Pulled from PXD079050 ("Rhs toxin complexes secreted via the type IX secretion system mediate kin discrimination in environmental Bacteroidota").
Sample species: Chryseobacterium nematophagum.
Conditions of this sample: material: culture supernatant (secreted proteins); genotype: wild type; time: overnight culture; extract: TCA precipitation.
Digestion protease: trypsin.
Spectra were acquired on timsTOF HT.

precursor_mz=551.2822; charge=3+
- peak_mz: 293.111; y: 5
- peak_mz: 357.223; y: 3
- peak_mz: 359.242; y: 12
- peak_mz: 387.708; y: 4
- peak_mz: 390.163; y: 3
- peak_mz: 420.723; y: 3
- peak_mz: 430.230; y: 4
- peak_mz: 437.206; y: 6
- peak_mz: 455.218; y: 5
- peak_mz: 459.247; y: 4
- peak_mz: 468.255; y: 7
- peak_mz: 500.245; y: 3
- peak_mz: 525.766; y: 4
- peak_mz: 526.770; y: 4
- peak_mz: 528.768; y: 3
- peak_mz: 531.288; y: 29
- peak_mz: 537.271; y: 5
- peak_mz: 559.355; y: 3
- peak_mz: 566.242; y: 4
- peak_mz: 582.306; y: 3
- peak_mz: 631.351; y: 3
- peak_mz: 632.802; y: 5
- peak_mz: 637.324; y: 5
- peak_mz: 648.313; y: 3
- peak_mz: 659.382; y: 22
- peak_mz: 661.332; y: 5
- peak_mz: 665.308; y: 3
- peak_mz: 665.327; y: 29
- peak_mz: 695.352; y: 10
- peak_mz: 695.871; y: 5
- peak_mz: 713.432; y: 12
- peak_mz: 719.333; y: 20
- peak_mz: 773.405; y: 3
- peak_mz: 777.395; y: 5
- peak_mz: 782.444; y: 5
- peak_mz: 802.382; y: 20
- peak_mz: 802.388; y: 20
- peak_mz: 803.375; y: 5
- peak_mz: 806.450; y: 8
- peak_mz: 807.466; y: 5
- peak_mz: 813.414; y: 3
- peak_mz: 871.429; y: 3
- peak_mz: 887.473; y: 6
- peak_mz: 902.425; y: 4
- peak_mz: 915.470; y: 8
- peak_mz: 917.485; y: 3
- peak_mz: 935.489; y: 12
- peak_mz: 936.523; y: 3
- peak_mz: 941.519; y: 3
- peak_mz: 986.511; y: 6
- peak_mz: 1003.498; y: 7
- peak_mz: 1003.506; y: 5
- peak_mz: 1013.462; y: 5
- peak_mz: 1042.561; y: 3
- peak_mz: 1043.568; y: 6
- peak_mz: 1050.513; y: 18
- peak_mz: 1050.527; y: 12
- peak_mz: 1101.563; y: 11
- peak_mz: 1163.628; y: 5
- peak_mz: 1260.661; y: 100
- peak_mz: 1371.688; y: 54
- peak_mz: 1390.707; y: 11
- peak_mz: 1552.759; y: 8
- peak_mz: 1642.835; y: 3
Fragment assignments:
* 1260.661 = y11
* 1371.688 = y12-H2O
* 531.288 = y5
* 659.382 = y6
* 359.242 = y3
* 1050.527 = y9
* 935.489 = y8
* 695.352 = y12++
* 1552.759 = y13
* 806.450 = y7
* 468.255 = y8++
* 293.111 = int. YE
* 459.247 = y8-H2O++
* 525.766 = y9++
* 917.485 = y8-H2O
* 390.163 = int. YEP
* 582.306 = y10++
Peptide: VYEPIDEFKGDIAR
Est. probability: 99%
Theoretical neutral mass: 1650.8253 Da
Mass error: -0.3 ppm
Bonds covered: 10 of 13
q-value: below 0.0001
Observed mass: 1650.825 Da
Order taken from the database: G10-D11, I12-R14